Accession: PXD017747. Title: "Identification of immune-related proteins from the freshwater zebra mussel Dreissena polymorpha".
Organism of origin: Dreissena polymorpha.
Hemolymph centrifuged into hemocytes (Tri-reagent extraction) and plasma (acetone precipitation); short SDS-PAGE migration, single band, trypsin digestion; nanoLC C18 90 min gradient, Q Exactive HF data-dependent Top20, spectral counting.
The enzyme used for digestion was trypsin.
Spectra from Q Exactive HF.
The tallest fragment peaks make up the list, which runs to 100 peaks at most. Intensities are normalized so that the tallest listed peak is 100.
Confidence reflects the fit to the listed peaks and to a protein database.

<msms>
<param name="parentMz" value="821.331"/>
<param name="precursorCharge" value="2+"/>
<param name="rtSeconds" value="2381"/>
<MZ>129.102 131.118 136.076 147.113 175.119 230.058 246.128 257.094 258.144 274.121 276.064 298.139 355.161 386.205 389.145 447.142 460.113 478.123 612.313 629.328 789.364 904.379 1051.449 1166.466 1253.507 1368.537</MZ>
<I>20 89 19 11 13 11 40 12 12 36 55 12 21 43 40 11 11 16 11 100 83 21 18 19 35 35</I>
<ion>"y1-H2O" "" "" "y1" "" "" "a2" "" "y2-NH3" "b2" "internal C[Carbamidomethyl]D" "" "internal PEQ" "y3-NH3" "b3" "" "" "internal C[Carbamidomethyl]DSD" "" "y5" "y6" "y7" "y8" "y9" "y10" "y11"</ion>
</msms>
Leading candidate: LC[Carbamidomethyl]DSDFDC[Carbamidomethyl]PEQQK, very high, 99%
Intensity explained: 76%
Observed mass: 1640.647 Da